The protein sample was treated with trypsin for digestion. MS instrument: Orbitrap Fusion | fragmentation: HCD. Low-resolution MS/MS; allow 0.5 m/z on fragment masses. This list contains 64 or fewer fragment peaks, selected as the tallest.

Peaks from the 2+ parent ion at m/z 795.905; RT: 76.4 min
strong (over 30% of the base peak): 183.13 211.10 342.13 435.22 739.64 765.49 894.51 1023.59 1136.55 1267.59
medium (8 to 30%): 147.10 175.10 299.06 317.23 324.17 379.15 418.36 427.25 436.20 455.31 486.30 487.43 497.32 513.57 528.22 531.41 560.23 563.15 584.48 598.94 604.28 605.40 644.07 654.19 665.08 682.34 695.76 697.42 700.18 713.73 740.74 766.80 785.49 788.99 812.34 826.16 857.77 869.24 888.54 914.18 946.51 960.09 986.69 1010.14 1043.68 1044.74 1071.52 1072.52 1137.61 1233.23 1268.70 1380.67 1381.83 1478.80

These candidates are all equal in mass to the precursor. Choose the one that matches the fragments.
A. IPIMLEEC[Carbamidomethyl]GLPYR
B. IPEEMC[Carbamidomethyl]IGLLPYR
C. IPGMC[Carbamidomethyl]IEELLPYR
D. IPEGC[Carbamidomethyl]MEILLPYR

A; IPIMLEEC[Carbamidomethyl]GLPYR. Totals of matched b and y ions: 17 for A, 6 for B, 6 for C and 6 for D.

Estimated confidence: 99%
Matched peaks: [(175.10, "y1"), (183.13, "a2"), (211.10, "b2"), (324.17, "b3"), (427.25, "a4"), (435.22, "y3"), (436.20, "y3 iso1"), (455.31, "b4"), (697.42, "b6"), (739.64, "y12++"), (765.49, "y6"), (894.51, "y7"), (1023.59, "y8"), (1136.55, "y9"), (1137.61, "y9 iso1"), (1267.59, "y10"), (1268.70, "y10 iso1"), (1380.67, "y11"), (1381.83, "y11 iso1")]